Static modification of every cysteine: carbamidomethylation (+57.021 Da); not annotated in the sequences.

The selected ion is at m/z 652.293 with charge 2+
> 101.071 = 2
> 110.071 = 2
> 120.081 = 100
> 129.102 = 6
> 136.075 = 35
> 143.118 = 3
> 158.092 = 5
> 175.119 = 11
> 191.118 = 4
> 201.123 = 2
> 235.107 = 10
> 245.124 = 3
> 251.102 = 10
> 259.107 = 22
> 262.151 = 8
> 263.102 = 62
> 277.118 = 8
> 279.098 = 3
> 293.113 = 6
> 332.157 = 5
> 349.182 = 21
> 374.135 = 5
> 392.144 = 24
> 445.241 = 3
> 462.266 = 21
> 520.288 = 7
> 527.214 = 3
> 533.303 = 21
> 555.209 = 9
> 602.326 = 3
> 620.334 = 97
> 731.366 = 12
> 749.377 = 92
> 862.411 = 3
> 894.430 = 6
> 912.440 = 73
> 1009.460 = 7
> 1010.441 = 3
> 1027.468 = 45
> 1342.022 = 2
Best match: (ac)-SFDYESALSSR
Probability: 0.99
Also possible: -
Theoretical neutral mass: 1302.5728 Da
Explained intensity: 96%
Backbone bonds with an ion: 9 of 10
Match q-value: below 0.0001
Precursor neutral mass: 1302.571 Da
Residues whose order the peaks leave open: S1-F2
Peak labels: y1 at 175.119 | y2 at 262.151 | y3 at 349.182 | y4 at 462.266 | y5 at 533.303 | y6 at 620.334 | y7 at 749.377 | y8 at 912.440 | y9 at 1027.468 | b2 at 277.118 | b3 at 392.144 | b4 at 555.209 | y1-NH3 at 158.092 | y2-NH3 at 245.124 | y3-NH3 at 332.157 | y4-NH3 at 445.241 | y6-H2O at 602.326 | y7-H2O at 731.366 | y8-H2O at 894.430 | y9-H2O at 1009.460 | y9-NH3 at 1010.441 | b2-H2O at 259.107 | b3-H2O at 374.135 | a4 at 527.214 | internal LS at 201.123 | internal FD-CO at 235.107 | internal DY-CO at 251.102 | internal FD at 263.102 | internal DY at 279.098 | internal YE at 293.113 | immonium F at 120.081 | immonium Y at 136.075

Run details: The biological source of the sample is Schistosoma mansoni. Sample details: material: esophageal fragment of adult worm; time: adult, 45 days after mouse infection. Proteolysis: trypsin. The mass spectrometer was Q Exactive HF.